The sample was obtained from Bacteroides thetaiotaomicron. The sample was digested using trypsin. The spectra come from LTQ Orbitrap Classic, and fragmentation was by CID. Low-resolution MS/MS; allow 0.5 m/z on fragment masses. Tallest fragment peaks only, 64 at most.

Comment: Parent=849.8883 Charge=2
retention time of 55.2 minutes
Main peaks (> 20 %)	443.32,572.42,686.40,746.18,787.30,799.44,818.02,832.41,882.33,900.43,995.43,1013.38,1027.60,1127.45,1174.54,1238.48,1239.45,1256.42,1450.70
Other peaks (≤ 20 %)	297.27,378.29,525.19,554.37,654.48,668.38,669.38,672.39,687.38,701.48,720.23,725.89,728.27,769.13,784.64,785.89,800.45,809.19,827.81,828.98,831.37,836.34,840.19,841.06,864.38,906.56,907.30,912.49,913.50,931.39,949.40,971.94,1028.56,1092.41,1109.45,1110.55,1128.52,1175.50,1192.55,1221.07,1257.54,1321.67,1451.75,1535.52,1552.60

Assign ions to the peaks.
  443.32 y4
  1256.42 b10
  686.40 y6
  799.44 y7
  1013.38 b8
  572.42 y5
  1450.70 y12
  1174.54 y10
  995.43 b8-H2O
  1239.45 b10-NH3
  1027.60 y9
  900.43 b7
  1238.48 b10-H2O
  882.33 b7-H2O
  787.30 b6
  1127.45 b9
  912.49 y8
  1552.60 b13
  554.37 y5-H2O
  1321.67 y11
  1257.54 b10 iso1
  1110.55 b9-NH3
  800.45 y7 iso1
  525.19 b4
  1109.45 b9-H2O
  672.39 b5
  1175.50 y10 iso1
  669.38 y6-NH3
  913.50 y8 iso1
  769.13 b6-H2O
  687.38 y6 iso1
  668.38 y6-H2O
  378.29 b3
  1028.56 y9 iso1
  725.89 y12^2
  1451.75 y12 iso1
  1128.52 b9 iso1

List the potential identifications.
1. TM[Oxidation]EFM[Oxidation]DLLNEPAQK (99%)